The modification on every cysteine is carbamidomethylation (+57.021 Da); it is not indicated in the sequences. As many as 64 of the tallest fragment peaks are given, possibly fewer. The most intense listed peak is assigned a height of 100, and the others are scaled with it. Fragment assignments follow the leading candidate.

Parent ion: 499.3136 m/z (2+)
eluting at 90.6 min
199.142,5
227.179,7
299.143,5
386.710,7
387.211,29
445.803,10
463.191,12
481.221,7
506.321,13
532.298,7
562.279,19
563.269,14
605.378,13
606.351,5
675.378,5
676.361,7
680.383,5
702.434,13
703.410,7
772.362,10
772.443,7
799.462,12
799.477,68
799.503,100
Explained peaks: 605.378 (y5), 702.434 (y6 +P), 799.477 (y7 +P), 199.142 (b2 +VV)
Match: VVPPVIAFR
Probability: 0.90
Could also be: nothing close
Molecular formula: C49H80N12O10; Calculated mass: 996.6120 Da; Share of listed intensity explained: 25%; Cleavages seen: 3 of 8; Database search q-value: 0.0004; From protein: NAD(+) kinase (D915_002039, A0A4E0S1Z8); Residues: 177-185; Organism: Fasciola hepatica; Observed mass: 996.613 Da

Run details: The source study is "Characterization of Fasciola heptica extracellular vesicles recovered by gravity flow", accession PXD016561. The analysed material came from Fasciola hepatica. Recorded for this sample: material: extracellular vesicles from excretory-secretory products; time: adult stage, 5 h culture; extract: gravity flow dialysis isolation. Protein digestion was performed with trypsin.